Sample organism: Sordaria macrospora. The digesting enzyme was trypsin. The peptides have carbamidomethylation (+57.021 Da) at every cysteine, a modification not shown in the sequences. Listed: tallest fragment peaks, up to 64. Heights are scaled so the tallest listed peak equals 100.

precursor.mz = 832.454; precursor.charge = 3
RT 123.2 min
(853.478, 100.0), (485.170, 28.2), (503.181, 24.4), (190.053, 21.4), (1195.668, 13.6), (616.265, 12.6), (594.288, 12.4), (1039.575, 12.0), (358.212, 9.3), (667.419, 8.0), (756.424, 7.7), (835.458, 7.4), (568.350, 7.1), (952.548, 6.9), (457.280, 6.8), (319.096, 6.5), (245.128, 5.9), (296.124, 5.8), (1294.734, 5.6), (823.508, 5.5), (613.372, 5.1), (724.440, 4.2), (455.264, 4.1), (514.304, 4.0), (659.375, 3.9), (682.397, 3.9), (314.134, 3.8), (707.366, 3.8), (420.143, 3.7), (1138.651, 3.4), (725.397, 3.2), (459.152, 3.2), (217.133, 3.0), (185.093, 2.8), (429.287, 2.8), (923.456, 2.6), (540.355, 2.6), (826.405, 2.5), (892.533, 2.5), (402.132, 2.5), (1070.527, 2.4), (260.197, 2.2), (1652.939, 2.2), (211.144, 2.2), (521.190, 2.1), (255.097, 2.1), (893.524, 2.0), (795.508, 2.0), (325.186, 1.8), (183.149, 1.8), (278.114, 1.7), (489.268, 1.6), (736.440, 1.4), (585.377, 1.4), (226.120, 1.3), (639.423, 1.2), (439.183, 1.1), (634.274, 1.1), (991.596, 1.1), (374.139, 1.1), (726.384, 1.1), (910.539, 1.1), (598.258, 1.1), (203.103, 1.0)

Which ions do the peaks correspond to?
y2 +IK (260.197) | y4 +ND (489.268) | y6 +GL (659.375) | y7 +P (756.424) | y8 +P (853.478) | y9 +V (952.548) | y10 +S (1039.575) | y11 +V (1138.651) | y12 +G (1195.668) | y13 +V (1294.734) | b1 +[Acetyl]-M[Oxidation] (190.053) | b2 +E (319.096) | b3 +T (420.143) | b4 +T (521.190) | b5 +L (634.274) | b2-CH4SO (255.097) | b3-H2O (402.132) | b4-H2O (503.181) | b5-H2O (616.265) | b7-H2O (826.405) | b8-H2O (923.456) | b9-H2O (1070.527) | LP-CO internal (183.149) | TT-H2O internal (185.093) | TT internal (203.103) | LP internal (211.144) | PF-CO internal (217.133) | PF internal (245.128) | LPF internal (358.212) | PLPF internal (455.264) | PFLV internal (457.280) | PFLVG internal (514.304) | PLPFL internal (568.350) | PPGLND internal (594.288) | PFLVGV internal (613.372) | PLPFLV internal (667.419)

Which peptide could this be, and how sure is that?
{"[Acetyl]-M[Oxidation]ETTLPLPFLVGVSVPPGLNDIK": 0.99}

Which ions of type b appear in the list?
b1, b2, b3, b4 and b5.

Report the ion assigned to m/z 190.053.
m/z 190.053 corresponds to b1, i.e. the first residue (M), charge 1+.